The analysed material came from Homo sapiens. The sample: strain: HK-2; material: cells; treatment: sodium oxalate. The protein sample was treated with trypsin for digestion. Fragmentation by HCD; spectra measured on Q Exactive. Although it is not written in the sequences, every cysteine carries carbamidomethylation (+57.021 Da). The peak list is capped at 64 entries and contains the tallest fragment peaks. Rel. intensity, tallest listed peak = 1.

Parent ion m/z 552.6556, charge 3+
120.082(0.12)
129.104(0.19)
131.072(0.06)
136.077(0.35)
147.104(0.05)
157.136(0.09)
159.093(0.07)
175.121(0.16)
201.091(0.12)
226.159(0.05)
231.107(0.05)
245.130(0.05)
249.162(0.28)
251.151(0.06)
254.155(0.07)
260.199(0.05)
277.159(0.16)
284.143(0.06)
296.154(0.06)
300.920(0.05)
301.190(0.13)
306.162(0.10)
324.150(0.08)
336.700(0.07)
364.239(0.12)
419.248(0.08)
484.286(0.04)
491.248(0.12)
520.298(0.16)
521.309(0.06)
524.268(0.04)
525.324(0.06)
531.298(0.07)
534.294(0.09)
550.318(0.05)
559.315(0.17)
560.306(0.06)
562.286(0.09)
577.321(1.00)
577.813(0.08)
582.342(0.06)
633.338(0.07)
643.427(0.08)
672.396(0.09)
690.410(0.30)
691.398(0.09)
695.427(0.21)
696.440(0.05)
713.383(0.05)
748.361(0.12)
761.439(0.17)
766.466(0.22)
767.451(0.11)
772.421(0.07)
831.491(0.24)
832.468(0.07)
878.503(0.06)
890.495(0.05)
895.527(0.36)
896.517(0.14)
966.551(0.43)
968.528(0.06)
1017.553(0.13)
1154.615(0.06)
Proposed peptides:
1) KPWIGLAEALGTLMR (prob. 99%)
Modified residues: none | Theoretical neutral mass: 1654.9229 Da | Matched intensity: 51% | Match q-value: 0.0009
Labelled peaks:
m/z 159.093: W immonium
m/z 175.121: y1
m/z 201.091: int. AE
m/z 226.159: b2
m/z 254.155: b4-H2O^2+
m/z 284.143: int. PW
m/z 306.162: y2
m/z 336.700: y6-H2O^2+
m/z 419.248: y3
m/z 520.298: y4
m/z 525.324: b4
m/z 559.315: y5-H2O
m/z 560.306: b11-NH3^2+
m/z 577.321: y5
m/z 582.342: b5
m/z 672.396: y6-H2O
m/z 690.410: y6
m/z 695.427: b6
m/z 761.439: y7
m/z 766.466: b7
m/z 878.503: b8-NH3
m/z 890.495: y8
m/z 895.527: b8
m/z 966.551: b9